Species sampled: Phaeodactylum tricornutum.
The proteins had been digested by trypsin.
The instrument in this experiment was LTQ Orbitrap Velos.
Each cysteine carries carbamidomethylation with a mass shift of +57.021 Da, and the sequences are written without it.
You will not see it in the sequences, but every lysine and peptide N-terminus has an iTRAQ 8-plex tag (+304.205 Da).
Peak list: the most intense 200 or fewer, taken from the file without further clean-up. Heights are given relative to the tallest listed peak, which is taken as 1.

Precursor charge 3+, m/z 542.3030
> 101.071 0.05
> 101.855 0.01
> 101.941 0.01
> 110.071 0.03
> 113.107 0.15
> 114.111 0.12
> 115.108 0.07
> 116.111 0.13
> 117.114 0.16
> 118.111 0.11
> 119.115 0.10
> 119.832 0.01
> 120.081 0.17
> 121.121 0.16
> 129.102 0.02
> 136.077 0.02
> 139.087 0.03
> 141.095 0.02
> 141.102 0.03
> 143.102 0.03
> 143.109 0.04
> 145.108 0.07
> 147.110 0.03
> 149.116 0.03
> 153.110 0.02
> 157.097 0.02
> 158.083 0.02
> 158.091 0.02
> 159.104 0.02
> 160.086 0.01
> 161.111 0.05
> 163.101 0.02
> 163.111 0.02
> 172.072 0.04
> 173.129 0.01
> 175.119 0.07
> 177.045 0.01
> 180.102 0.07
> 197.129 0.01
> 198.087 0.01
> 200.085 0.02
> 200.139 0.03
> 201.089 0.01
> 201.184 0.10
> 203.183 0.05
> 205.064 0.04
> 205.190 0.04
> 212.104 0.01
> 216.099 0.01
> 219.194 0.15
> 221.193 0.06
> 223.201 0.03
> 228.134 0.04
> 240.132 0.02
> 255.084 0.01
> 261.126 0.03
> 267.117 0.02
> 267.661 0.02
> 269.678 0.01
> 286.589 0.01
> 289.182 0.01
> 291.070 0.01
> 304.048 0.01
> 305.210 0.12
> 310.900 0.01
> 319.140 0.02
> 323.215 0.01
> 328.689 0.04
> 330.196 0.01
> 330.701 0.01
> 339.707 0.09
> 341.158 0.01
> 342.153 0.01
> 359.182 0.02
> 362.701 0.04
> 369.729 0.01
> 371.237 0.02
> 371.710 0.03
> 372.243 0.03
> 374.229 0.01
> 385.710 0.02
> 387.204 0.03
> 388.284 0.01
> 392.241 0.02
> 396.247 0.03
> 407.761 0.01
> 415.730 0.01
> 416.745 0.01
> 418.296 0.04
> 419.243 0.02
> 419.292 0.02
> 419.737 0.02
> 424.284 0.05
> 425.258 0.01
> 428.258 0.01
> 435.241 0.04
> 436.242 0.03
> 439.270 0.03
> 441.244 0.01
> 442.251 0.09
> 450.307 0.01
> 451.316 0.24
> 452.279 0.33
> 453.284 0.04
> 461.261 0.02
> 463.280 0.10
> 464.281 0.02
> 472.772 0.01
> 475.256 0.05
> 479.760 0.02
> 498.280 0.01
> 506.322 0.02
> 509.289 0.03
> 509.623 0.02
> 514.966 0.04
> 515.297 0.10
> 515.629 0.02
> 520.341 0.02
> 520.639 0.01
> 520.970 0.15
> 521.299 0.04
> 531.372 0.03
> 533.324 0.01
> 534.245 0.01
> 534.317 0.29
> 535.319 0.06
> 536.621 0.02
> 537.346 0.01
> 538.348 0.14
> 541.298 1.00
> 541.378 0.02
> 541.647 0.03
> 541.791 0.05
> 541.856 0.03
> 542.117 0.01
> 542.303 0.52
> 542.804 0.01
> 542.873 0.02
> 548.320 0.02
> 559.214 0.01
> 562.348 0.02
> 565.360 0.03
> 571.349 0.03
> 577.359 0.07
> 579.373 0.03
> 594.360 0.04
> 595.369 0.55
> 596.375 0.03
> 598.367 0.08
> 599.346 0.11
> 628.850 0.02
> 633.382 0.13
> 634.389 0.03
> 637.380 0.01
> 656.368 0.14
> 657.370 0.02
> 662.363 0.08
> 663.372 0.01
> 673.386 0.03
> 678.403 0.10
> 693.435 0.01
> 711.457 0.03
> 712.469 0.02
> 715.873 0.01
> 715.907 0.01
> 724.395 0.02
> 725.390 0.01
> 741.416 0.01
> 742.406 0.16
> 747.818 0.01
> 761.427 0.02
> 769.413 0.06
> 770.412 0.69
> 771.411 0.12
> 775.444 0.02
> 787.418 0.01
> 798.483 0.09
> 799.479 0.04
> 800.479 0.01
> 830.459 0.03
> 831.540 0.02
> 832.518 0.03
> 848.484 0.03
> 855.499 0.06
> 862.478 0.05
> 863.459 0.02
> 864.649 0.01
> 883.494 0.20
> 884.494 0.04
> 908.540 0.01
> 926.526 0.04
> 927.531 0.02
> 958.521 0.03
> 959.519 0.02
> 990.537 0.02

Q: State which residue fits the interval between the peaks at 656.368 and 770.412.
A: The gap is 114.044, which matches asparagine (N), residue mass 114.043.

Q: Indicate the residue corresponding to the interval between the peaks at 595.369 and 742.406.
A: For a gap of 147.037, the match is methionine (M) with oxidation, with residue mass 147.035.

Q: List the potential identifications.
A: FFGNLM[Oxidation]GSK - 99%

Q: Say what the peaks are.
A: tag reporter (113.107), tag reporter (114.111), tag reporter (115.108), tag reporter (116.111), tag reporter (117.114), tag reporter (118.111), tag reporter (119.115), tag reporter (121.121), internal-GN (172.072), internal-NL-CO (200.139), internal-M[Oxidation]G (205.064), internal-NL (228.134), internal-LM[Oxidation] (261.126), y2²⁺ (269.678), y3-H2O²⁺ (289.182), whole tag (305.210), internal-FGN (319.140), y4-CH4SO²⁺ (339.707), y4-H2O²⁺ (362.701), y4²⁺ (371.710), y5-H2O²⁺ (419.243), y5-NH3²⁺ (419.737), a1 (424.284), y1 (451.316), b1 (452.279), b1 iso1 (453.284), y2-H2O (520.341), parent-CH4SO³⁺ (520.970), parent-NH3³⁺ (536.621), y2 (538.348), parent³⁺ (542.303), a2 (571.349), y3-H2O (577.359), y3 (595.369), y3 iso1 (596.375), b2 (599.346), b3 (656.368), b3 iso1 (657.370), y4-CH4SO (678.403), y4-H2O (724.395), y4 (742.406), b4 (770.412), b4 iso1 (771.411), a5 (855.499), b5 (883.494), b5 iso1 (884.494)